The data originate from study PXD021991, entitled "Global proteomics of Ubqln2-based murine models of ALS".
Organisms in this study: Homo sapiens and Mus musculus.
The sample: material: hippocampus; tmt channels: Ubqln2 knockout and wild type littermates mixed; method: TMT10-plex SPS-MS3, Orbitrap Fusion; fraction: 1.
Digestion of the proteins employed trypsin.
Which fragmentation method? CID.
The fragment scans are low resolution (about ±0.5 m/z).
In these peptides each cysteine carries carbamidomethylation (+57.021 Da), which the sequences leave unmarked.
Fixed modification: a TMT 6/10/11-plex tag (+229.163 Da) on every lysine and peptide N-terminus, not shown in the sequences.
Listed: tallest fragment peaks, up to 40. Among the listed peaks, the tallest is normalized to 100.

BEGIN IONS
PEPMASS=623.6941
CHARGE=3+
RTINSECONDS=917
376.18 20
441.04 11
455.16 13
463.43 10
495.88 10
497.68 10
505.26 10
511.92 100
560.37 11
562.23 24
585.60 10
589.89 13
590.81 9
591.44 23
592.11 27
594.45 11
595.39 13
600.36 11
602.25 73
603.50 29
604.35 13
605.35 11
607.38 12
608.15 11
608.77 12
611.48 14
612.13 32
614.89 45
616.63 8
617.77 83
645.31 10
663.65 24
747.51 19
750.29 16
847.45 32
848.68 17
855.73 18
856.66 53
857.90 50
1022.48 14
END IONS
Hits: {"KYGTNPSTGEK": "99%"}
Mods: only the fixed ones | Formula: C74[13C]12H140N17[15N]3O25 | Theoretical neutral mass: 1868.0612 Da | Error: -0.4 ppm | Share of listed intensity explained: 36% | Cleavages seen: 5 of 10 | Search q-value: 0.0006 | Protein match: RING-type E3 ubiquitin-protein ligase PPIL2 (Ppil2, Q9D787) | Organism: Mus musculus
Explained peaks: 376.18 = y1 | 505.26 = y2 | 511.92 = b5 2+ | 560.37 = y9 2+ or b6 2+ | 562.23 = y3 | 617.77 = precursor-H2O 3+ | 645.31 = y4-H2O or b8-H2O 2+ | 747.51 = b10 2+ | 750.29 = y5 | 847.45 = y6 | 1022.48 = b5